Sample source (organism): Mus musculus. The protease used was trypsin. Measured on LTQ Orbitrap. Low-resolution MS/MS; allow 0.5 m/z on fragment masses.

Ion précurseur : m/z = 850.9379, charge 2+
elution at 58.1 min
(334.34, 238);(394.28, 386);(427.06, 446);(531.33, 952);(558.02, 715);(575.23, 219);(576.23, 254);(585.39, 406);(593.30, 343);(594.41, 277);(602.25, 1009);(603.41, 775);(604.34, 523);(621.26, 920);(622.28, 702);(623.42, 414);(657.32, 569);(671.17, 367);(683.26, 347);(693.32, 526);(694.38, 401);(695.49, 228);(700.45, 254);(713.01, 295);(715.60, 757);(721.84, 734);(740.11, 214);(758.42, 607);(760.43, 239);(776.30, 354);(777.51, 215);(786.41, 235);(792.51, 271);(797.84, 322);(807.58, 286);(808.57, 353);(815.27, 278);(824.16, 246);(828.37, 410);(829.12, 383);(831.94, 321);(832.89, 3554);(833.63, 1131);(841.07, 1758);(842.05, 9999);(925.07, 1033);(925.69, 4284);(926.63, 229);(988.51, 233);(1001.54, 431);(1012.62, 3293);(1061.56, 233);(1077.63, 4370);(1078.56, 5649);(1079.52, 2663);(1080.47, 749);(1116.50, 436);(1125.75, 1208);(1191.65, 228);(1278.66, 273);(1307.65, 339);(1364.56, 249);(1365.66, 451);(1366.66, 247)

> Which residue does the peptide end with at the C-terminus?
Arginine (R)

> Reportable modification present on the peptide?
Yes - a heavy SILAC label on R16.

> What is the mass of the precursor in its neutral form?
Taking the proton mass 1.00728 off the m/z and then multiplying by 2 gives 1699.861 Da.

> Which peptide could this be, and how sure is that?
EEEGMLSPILAHGGVR[Label:13C(6)]
Confidence in the match: almost certain
Lower-ranked matches: -

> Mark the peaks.
y(4) at 394.28 | b(4)-H2O at 427.06 | y(5) at 531.33 | b(5) at 576.23 | y(6)-NH3 at 585.39 | y(6) at 602.25 | b(6)-H2O at 671.17 | y(7) at 715.60 | b(7)-H2O at 758.42 | b(7) at 776.30 | precursor-H2O 2+ at 842.05 | y(9) at 925.69 | y(9) 13C at 926.63 | y(10) at 1012.62 | y(11) at 1125.75 | b(12) at 1307.65 | b(13) at 1364.56

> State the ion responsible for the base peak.
The annotation at m/z 842.05 is precursor-H2O 2+, which stands for the whole peptide after loss of water.

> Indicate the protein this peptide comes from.
AP-1 complex subunit mu-1 (Ap1m1, P35585), residues 41 to 56.

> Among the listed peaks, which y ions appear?
y4, y5, y6, y7, y9, y10 and y11.